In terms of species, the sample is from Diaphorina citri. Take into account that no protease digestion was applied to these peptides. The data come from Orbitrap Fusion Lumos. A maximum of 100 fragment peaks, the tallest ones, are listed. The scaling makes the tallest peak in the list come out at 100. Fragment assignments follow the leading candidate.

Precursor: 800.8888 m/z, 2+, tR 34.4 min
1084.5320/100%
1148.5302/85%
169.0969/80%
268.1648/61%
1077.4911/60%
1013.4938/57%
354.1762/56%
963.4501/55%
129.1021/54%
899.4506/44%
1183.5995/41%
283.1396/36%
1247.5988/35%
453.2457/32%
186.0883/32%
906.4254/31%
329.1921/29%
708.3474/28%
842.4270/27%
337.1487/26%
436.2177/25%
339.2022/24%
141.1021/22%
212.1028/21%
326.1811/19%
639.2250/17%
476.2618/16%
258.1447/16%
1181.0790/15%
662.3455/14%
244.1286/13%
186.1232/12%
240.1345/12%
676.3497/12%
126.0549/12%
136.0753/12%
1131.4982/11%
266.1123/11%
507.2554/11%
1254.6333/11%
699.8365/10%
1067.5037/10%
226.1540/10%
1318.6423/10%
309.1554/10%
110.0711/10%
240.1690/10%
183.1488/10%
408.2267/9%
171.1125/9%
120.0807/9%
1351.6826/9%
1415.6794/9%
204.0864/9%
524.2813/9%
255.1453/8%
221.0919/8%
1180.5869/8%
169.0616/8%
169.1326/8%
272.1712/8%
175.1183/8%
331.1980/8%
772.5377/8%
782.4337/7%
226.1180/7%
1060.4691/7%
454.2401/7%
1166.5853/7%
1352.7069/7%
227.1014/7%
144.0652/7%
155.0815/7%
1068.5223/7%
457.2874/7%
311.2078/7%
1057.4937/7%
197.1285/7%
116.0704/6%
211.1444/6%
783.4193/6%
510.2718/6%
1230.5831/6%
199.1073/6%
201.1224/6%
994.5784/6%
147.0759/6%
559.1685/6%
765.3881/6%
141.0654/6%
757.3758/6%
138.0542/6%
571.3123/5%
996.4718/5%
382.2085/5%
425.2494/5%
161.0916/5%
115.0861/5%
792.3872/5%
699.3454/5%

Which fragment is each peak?
* 1084.5320 = y10-64
* 1148.5302 = y10
* 169.0969 = internal-PA
* 268.1648 = internal-PAV
* 1077.4911 = y9
* 1013.4938 = y9-64
* 354.1762 = b4
* 963.4501 = y8
* 899.4506 = y8-64
* 1183.5995 = y11-64
* 283.1396 = b3
* 1247.5988 = y11
* 453.2457 = b5
* 186.0883 = b2
* 906.4254 = y7
* 329.1921 = y3
* 708.3474 = y13^2
* 842.4270 = y7-64
* 337.1487 = b4-17
* 436.2177 = b5-17
* 339.2022 = internal-PAVA
* 141.1021 = internal-PA-28
* 212.1028 = internal-NP
* 326.1811 = a4
* 476.2618 = y4
* 662.3455 = y5
* 676.3497 = y13-64^2
* 1131.4982 = y10-17
* 266.1123 = b3-17
* 507.2554 = b6-17
* 1254.6333 = y12-64
* 699.8365 = y13-17^2
* 1318.6423 = y12
* 171.1125 = internal-AV
* 120.0807 = immonium F
* 1351.6826 = y13-64
* 1415.6794 = y13
* 524.2813 = b6
* 255.1453 = a3
* 169.0616 = b2-17
* 272.1712 = y2
* 175.1183 = y1
* 1060.4691 = y9-17
* 155.0815 = internal-GP
* 1230.5831 = y11-17
* 382.2085 = internal-NPAV
* 425.2494 = a5

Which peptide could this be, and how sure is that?
ANPAVANGPM(+15.99)WFGPR [98%]

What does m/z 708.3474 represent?
m/z 708.3474 is y13^2: the last 13 residues (PAVANGPMWFGPR), charge 2+.